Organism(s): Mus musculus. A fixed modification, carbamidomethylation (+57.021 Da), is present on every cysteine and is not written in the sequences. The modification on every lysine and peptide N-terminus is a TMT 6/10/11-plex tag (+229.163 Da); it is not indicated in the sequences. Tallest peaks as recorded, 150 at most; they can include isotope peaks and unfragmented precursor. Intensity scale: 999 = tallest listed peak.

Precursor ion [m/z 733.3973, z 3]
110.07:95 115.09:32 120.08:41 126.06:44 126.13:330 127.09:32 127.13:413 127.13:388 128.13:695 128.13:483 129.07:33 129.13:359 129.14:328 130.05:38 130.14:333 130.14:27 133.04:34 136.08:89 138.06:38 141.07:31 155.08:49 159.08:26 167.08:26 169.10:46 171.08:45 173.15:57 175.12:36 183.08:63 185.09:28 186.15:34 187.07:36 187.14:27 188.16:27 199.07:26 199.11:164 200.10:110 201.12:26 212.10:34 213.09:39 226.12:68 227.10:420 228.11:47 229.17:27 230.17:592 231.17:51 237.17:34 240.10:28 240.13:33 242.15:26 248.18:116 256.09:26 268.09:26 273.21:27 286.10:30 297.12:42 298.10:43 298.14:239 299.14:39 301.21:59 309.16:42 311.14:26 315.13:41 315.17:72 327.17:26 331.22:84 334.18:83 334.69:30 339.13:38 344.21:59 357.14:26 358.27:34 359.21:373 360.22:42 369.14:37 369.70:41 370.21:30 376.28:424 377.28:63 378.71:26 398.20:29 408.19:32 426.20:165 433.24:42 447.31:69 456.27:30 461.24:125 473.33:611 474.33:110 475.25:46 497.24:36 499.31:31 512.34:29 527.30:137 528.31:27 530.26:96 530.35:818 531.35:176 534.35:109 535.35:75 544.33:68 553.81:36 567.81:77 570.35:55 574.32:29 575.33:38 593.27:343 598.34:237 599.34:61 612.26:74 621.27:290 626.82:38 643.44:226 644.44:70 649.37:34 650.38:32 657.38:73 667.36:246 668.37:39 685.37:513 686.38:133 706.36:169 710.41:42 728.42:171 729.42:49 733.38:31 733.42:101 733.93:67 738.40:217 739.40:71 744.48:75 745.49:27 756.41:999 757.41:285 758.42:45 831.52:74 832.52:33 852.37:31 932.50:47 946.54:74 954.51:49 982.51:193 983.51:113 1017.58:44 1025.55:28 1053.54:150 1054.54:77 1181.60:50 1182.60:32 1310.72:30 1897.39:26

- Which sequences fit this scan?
  EPAASAPEAQAN(deam)STLGPK
Match probability: 0.99
Not ruled out: n/a

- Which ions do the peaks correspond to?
  reporter = 126.13 | GP-CO internal = 127.09 | reporter = 127.13 | reporter = 127.13 | reporter = 128.13 | reporter = 128.13 | reporter = 129.13 | reporter = 129.14 | reporter = 130.14 | reporter = 130.14 | AS-H2O internal = 141.07 | GP internal = 155.08 | AS internal = 159.08 | PA internal = 169.10 | AN(deam) internal = 187.07 | PE-CO internal = 199.11 | AQ internal = 200.10 | PE internal = 227.10 | PE internal isotope = 228.11 | intact tag = 230.17 | intact tag isotope = 231.17 | y2++ = 237.17 | PAA internal = 240.13 | APE internal = 298.14 | APE internal isotope = 299.14 | QAN(deam) internal = 315.13 | PAAS internal = 327.17 | a1 = 331.22 | y1-H2O = 358.27 | b1 = 359.21 | b1 isotope = 360.22 | y1 = 376.28 | y1 isotope = 377.28 | PAASA internal = 398.20 | PEAQ internal = 426.20 | b2 = 456.27 | y2 = 473.33 | y2 isotope = 474.33 | PEAQA internal = 497.24 | a3 = 499.31 | y3-H2O = 512.34 | b3 = 527.30 | b3 isotope = 528.31 | y3 = 530.35 | y3 isotope = 531.35 | a4 = 570.35 | b4 = 598.34 | b4 isotope = 599.34 | PEAQAN(deam) internal = 612.26 | y4 = 643.44 | y4 isotope = 644.44 | a5 = 657.38 | b5-H2O = 667.36 | b5-H2O isotope = 668.37 | b5 = 685.37 | b5 isotope = 686.38 | a6 = 728.42 | a6 isotope = 729.42 | b6-H2O = 738.40 | b6-H2O isotope = 739.40 | y5 = 744.48 | y5 isotope = 745.49 | b6 = 756.41 | b6 isotope = 757.41 | b6 2nd isotope = 758.42 | y6 = 831.52 | y6 isotope = 832.52 | y7 = 946.54 | a8 = 954.51 | b8 = 982.51 | b8 isotope = 983.51 | y8 = 1017.58 | a9 = 1025.55 | b9 = 1053.54 | b9 isotope = 1054.54 | b10 = 1181.60 | b10 isotope = 1182.60

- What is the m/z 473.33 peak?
  Ion: y2. m/z: 473.33. Corresponds to the last 2 residues (PK), charge 1+.

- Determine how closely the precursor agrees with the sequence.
  The calculated m/z equals 733.3950; accordingly, the error equals +3.1 ppm.

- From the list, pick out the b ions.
  b1, b2, b3, b4, b5, b6, b8, b9 and b10.